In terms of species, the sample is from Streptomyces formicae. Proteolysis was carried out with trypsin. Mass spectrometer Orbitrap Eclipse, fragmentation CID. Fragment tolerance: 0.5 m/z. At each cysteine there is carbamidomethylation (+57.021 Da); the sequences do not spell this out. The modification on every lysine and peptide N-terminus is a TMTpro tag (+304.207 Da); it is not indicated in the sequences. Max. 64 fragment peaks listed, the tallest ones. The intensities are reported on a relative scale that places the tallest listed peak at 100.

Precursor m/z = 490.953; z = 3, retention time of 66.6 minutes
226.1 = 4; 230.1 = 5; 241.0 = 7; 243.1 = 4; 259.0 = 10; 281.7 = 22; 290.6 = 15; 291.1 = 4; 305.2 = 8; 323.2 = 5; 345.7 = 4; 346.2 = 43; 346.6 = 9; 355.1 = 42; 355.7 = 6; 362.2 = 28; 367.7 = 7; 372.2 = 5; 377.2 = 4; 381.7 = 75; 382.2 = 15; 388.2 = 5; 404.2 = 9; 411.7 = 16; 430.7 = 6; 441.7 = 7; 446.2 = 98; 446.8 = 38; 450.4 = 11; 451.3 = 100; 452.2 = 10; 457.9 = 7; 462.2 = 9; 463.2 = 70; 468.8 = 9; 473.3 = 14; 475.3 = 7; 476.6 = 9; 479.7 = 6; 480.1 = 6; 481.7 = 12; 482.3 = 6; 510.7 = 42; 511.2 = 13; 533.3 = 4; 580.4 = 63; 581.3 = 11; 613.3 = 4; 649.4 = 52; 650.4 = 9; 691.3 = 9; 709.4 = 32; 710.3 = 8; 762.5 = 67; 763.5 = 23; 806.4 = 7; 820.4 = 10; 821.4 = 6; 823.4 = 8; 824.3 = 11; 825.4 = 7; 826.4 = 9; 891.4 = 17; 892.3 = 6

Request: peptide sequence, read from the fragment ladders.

The precursor at m/z 490.953, charge 3+, has a neutral mass of 1469.837 Da.

y ions, from the C-terminus, starting at water plus a proton (19.018):
y1 451.3: +432.3 = K(+304.21)
y2 580.4: +129.1 = E
y3 709.4: +129.0 = E
What is left from the last y ion to MH+: 761.4 = a gap, left open

b series | from N-terminus | start H+ (1.007):
b1 362.2: +361.2 = G with the terminal +304.21
b2 463.2: +101.0 = T
b3 649.4: +186.2 = W
b4 762.5: +113.1 = L/I
b5 891.4: +128.9 = E
How far from the last b ion to MH+ minus water? 561.4 = a gap that could be E + K(+304.21)

For the matched peptide, GTWIEEK, the calculated mass is 1469.838 Da. The masses do not tell L from I, so that choice is not read from the ladders.

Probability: 0.99
Peaks accounted for: 451.3 [y1] | 226.1 [y1^2] | 580.4 [y2] | 290.6 [y2^2] | 709.4 [y3] | 355.1 [y3^2] | 411.7 [y4^2] | 362.2 [b1] | 463.2 [b2] | 649.4 [b3] | 762.5 [b4] | 381.7 [b4^2] | 891.4 [b5] | 446.2 [b5^2] | 510.7 [b6^2] | 691.3 [y3-18] | 452.2 [y1 13C] | 581.3 [y2 13C] | 650.4 [b3 13C] | 710.3 [y3 13C] | 763.5 [b4 13C] | 892.3 [b5 13C]